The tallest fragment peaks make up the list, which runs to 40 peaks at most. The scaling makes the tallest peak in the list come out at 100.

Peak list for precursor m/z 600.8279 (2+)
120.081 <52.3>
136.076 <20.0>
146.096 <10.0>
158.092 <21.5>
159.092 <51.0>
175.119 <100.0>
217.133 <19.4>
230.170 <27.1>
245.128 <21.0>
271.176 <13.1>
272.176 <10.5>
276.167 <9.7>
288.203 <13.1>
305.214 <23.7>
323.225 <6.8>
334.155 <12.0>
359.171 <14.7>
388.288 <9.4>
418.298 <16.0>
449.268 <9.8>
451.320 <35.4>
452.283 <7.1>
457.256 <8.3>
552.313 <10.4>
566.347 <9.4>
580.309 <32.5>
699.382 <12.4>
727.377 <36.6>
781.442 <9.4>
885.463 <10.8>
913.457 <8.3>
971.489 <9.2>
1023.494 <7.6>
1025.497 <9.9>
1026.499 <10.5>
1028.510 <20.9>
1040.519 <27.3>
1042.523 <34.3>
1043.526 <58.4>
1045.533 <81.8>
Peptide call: (+304.21)-SGMFWLR [very high, 99%]
Modified residues: a TMTpro tag on the N-terminus
Formula: C50[13C]7H86N12[15N]2O12S
Calculated monoisotopic mass: 1199.6446 Da
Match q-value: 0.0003
Source protein: Cytochrome b-c1 complex subunit 1, mitochondrial (Uqcrc1, Q9CZ13)
Protein positions: 473-479
Protein's organism: Mus musculus
Precursor neutral mass: 1199.641 Da
Order taken from the database: S1-G2
Fragment matches: 120.081 = immonium F, 158.092 = y(1)-17, 159.092 = immonium W, 175.119 = y(1), 271.176 = y(2)-17, 288.203 = y(2), 305.214 = whole tag, 449.268 = b(2), 457.256 = y(3)-17, 552.313 = a(3), 580.309 = b(3), 699.382 = a(4), 727.377 = b(4), 885.463 = a(5), 913.457 = b(5)

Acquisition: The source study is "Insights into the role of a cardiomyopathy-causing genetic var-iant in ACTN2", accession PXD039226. Sample organism: Mus musculus. Digest: trypsin. For these measurements the instrument was Q Exactive HF.